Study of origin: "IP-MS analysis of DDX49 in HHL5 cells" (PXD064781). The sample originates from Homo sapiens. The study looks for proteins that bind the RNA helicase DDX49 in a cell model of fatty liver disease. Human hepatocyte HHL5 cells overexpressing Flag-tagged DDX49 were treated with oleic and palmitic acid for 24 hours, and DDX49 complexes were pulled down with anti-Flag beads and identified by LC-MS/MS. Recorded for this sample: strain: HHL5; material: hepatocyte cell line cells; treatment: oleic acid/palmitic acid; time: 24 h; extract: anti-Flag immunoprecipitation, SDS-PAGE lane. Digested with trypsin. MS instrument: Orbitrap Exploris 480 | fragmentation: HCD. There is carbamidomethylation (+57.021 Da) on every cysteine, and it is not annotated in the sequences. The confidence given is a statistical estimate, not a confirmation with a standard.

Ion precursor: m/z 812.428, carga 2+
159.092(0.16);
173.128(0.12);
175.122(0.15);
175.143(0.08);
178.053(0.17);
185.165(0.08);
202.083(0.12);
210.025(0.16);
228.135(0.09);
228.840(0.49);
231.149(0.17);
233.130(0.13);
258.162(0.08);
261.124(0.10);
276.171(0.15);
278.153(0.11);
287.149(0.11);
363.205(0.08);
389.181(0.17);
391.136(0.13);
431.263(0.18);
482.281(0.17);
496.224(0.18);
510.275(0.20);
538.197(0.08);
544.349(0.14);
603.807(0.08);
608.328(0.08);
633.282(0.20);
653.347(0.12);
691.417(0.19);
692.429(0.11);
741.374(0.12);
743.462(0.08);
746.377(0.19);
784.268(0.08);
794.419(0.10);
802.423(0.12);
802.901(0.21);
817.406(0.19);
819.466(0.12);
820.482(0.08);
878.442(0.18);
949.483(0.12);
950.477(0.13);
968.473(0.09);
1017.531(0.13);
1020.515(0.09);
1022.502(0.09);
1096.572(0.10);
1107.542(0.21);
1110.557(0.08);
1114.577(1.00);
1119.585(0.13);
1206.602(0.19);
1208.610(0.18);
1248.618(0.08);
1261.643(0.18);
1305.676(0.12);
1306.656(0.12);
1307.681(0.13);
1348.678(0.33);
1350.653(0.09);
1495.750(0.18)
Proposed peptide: KFSFPTVALHSMMK
Confidence: 0.99
Modifications: none
Formula: C75H118N18O18S2
Monoisotopic mass: 1622.8313 Da
Backbone bonds with an ion: 11 of 13
From protein: Probable ATP-dependent RNA helicase DDX49 (DDX49, Q9Y6V7)
Observed mass: 1622.841 Da
Order not shown by the fragments: T6-V7, M13-K14
Identified fragments: y10 at 1114.577, y12 at 1348.678, y5 at 633.282, b4 at 510.275, y7 at 817.406, y6 at 746.377, y13 at 1495.750, y11 at 1261.643, y4 at 496.224, b2 at 276.171, y9 at 1017.531, y2 at 278.153, y2-NH3 at 261.124, y10-H2O at 1096.572, b2-H2O at 258.162, b11^2 at 608.328, b3 at 363.205